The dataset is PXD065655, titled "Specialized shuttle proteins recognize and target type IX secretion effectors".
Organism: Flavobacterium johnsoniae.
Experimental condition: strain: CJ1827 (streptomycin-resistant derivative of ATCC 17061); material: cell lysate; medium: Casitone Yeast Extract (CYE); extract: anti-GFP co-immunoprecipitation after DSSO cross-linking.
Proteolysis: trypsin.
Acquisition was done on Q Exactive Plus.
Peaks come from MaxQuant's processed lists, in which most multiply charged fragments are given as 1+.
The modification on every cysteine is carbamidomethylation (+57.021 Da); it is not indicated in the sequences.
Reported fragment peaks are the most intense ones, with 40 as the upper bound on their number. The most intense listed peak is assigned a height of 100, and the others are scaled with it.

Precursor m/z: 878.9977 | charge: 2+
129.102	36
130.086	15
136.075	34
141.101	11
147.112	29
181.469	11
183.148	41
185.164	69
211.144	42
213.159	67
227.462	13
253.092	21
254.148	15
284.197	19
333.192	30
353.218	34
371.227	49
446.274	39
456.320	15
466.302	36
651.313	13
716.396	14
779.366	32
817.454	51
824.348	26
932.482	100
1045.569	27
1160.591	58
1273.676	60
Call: VIASLIDLNTGDVLWK, high
Chemical formula: C81H133N19O24; Calculated monoisotopic mass: 1755.9771 Da; Error: +2.1 ppm; Share of listed intensity explained: 66%; Bonds covered: 10 of 15; Protein: Pyrrolo-quinoline quinone repeat domain-containing protein (BKM63_02565, A0A1J7CTZ3); Residues: 157-172; Taxon: Flavobacterium johnsoniae; Order taken from the database: V1-I2, N9-V13
Peaks accounted for:
129.102	36 "y1-18"
130.086	15 "y1-17"
136.075	34 "none"
141.101	11 "none"
147.112	29 "y1"
181.469	11 "none"
183.148	41 "none"
185.164	69 "a2"
211.144	42 "none"
213.159	67 "b2"
227.462	13 "none"
253.092	21 "none"
254.148	15 "none"
284.197	19 "b3"
333.192	30 "y2"
353.218	34 "b4-18"
371.227	49 "b4"
446.274	39 "y3"
456.320	15 "none"
466.302	36 "b5-18"
651.313	13 "none"
716.396	14 "none"
779.366	32 "none"
817.454	51 "none"
824.348	26 "none"
932.482	100 "y8"
1045.569	27 "y9"
1160.591	58 "y10"
1273.676	60 "y11"